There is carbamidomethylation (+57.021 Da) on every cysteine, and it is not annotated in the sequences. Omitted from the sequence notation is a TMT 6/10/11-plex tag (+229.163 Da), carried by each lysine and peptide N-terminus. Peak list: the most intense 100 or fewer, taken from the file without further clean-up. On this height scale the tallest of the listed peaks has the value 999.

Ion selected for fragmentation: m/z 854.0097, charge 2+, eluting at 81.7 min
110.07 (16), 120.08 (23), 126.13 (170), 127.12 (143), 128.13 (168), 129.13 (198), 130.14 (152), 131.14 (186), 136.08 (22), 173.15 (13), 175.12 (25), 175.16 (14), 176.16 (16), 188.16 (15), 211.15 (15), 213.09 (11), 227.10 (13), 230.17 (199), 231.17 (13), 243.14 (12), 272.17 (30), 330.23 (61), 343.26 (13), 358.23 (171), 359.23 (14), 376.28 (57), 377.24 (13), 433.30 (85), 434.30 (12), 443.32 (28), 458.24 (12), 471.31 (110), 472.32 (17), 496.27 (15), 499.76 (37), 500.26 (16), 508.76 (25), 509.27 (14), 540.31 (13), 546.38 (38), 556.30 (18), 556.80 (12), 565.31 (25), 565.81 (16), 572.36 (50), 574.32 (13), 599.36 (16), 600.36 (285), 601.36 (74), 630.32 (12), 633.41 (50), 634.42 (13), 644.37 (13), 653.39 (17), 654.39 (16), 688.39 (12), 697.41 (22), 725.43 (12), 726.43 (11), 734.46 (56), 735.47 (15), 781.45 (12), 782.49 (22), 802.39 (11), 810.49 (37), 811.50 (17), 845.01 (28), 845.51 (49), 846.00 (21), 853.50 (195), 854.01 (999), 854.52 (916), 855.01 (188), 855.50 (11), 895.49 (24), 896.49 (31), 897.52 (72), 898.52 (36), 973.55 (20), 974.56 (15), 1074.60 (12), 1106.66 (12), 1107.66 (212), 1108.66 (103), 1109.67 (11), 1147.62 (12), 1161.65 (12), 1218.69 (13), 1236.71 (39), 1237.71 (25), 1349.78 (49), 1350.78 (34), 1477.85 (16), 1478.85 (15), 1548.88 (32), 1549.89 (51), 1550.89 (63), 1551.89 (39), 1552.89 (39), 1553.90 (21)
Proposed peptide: QLEPIYTSLGK
Confidence: almost certain
PTMs: only the fixed ones; Chemical formula: C73[13C]8H133N15[15N]2O22; Theoretical neutral mass: 1706.0020 Da; Mass error: +1.7 ppm; Share of listed intensity explained: 83%; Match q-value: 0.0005; Protein: Protein disulfide-isomerase A4 (Pdia4, P08003); Location: 553-563; Order taken from the database: none
Peaks accounted for: 126.13 -> reporter, 127.12 -> reporter, 128.13 -> reporter, 129.13 -> reporter, 130.14 -> reporter, 131.14 -> reporter, 136.08 -> imm. Y, 211.15 -> int PI, 227.10 -> int EP, 230.17 -> whole tag, 231.17 -> whole tag iso1, 243.14 -> int LE, 330.23 -> a1, 358.23 -> b1, 359.23 -> b1 iso1, 376.28 -> y1, 433.30 -> y2, 434.30 -> y2 iso1, 443.32 -> a2, 471.31 -> b2, 472.32 -> b2 iso1, 546.38 -> y3, 572.36 -> a3, 600.36 -> b3, 601.36 -> b3 iso1, 633.41 -> y4, 634.42 -> y4 iso1, 697.41 -> b4, 734.46 -> y5, 735.47 -> y5 iso1, 810.49 -> b5, 811.50 -> b5 iso1, 845.01 -> prec-H2O^2, 845.51 -> prec-NH3^2, 846.00 -> prec-NH3^2 iso1, 854.01 -> prec^2, 854.52 -> prec^2 iso1, 855.01 -> prec^2 iso2, 897.52 -> y6, 898.52 -> y6 iso1, 973.55 -> b6, 974.56 -> b6 iso1, 1074.60 -> b7, 1107.66 -> y8, 1108.66 -> y8 iso1, 1109.67 -> y8 iso2, 1161.65 -> b8, 1218.69 -> y9-H2O, 1236.71 -> y9, 1237.71 -> y9 iso1, 1349.78 -> y10, 1350.78 -> y10 iso1

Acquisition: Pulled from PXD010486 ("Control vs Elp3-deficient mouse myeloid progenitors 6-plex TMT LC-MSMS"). Source organism: Mus musculus. Experimental condition: material: bone marrow myeloid progenitor cells (Lineage- Sca1- Kit+); genotypes mixed: control (Elp3 floxed) and Elp3-deficient (Elp3 floxed vav-iCre), 3 each. The protease here was trypsin. Recorded on Q Exactive.